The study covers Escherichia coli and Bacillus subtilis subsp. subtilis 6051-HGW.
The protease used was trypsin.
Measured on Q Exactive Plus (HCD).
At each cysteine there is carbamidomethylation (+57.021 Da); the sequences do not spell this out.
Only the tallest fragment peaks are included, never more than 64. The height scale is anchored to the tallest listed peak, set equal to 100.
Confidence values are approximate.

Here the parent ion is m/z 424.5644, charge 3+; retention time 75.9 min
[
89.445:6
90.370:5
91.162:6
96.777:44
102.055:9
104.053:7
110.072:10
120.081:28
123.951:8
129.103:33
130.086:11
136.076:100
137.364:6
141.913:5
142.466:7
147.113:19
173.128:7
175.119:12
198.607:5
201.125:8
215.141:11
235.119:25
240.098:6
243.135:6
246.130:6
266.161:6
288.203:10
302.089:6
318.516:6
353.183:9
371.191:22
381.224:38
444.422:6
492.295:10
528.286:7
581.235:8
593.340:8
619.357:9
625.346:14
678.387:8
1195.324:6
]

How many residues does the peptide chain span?
A total of 10 residues.

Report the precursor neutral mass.
Neutral mass = 3 × (m/z − 1.00728) = 1270.671 Da.

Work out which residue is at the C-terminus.
Lysine, symbol K.

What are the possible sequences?
* IEQLYPFPHK - confident, 99%

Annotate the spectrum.
147.113 -> y1, 381.224 -> y3, 528.286 -> y4, 625.346 -> y5, 243.135 -> b2, 371.191 -> b3, 129.103 -> y1-H2O, 130.086 -> y1-NH3, 266.161 -> y2-H2O, 353.183 -> b3-H2O, 215.141 -> a2, 235.119 -> int(PH), 102.055 -> imm E, 110.072 -> imm H, 120.081 -> imm F, 136.076 -> imm Y

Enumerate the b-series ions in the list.
b2 and b3.

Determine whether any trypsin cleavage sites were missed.
No.